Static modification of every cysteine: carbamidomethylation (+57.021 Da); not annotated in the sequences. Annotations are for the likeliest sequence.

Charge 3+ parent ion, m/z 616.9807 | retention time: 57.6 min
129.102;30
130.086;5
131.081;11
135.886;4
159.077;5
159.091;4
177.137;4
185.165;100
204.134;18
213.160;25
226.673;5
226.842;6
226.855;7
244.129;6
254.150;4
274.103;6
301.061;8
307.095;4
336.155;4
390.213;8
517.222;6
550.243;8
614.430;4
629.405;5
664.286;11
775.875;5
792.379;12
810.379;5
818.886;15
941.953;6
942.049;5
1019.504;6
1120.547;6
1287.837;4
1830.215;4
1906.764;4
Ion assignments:
ion	m/z
y2	204.134
y3	390.213
y4	550.243
y5	664.286
y6	792.379
y8	1019.504
y9	1120.547
y14++	818.886
b2	213.160
y1-H2O	129.102
y1-NH3	130.086
y14-NH3++	810.379
a2	185.165
internal-SA-CO	131.081
internal-SA	159.077
internal-DK	244.129
internal-SAD	274.103
immonium W	159.091
Match: VLSADDKTNIKNCWGK (confidence 99%)
Modified residues: only the fixed ones
Theoretical neutral mass: 1847.9200 Da
Precursor mass error: +0.2 ppm
Backbone bonds with an ion: 8 of 15
Observed mass: 1847.920 Da

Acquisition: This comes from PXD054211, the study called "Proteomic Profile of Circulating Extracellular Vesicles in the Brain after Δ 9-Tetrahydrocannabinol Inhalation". Source organism: Rattus norvegicus. Sample details: strain: Wistar; material: cerebrospinal fluid extracellular vesicles; extract: size-exclusion EV isolation, RIPA lysis, tryptic digest. Digestion: trypsin. Spectrometer: Q Exactive HF-X.